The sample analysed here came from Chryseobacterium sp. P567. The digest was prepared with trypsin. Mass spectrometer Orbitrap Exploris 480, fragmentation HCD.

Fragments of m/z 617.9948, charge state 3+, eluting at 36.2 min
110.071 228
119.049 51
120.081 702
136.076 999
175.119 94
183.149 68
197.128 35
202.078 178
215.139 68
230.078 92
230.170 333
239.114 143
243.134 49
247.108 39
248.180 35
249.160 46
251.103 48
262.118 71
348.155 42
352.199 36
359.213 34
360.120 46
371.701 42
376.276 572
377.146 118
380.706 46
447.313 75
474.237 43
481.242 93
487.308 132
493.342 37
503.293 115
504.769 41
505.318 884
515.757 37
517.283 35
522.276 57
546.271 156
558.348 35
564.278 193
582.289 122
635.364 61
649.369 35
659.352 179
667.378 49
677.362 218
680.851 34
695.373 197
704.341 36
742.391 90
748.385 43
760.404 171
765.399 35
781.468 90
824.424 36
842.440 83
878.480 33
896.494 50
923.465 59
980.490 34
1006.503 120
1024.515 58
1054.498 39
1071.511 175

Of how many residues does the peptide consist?
A total of 13 residues.

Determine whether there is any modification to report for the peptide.
Yes: a TMT 6/10/11-plex tag on K13.

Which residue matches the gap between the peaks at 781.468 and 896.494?
The gap amounts to 115.026; the matching residue is aspartate (D) at residue mass 115.027.

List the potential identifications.
HTLETIFNDYIEK(+229.16) - 0.99

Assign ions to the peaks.
| m/z | ion |
|---|---|
| 376.276 | y1 |
| 505.318 | y2 |
| 781.468 | y4 |
| 896.494 | y5 |
| 239.114 | b2 |
| 352.199 | b3 |
| 481.242 | b4 |
| 582.289 | b5 |
| 695.373 | b6 |
| 842.440 | b7 |
| 1071.511 | b9 |
| 487.308 | y2-H2O |
| 878.480 | y5-H2O |
| 564.278 | b5-H2O |
| 677.362 | b6-H2O |
| 824.424 | b7-H2O |
| 667.378 | a6 |
| 197.128 | internal-TL-H2O |
| 215.139 | internal-TL |
| 230.078 | internal-ND |
| 243.134 | internal-LE |
| 262.118 | internal-FN |
| 377.146 | internal-FND |
| 110.071 | immonium H |
| 120.081 | immonium F |
| 136.076 | immonium Y |
| 230.170 | cleaved tag |

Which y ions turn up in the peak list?
y1, y2, y4 and y5.

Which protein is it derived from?
Phosphoribosylformylglycinamidine synthase (EG352_06230, A0AAD0YUH5, Chryseobacterium indologenes), residues 238 to 250; it is shared, with other genes numbering 5.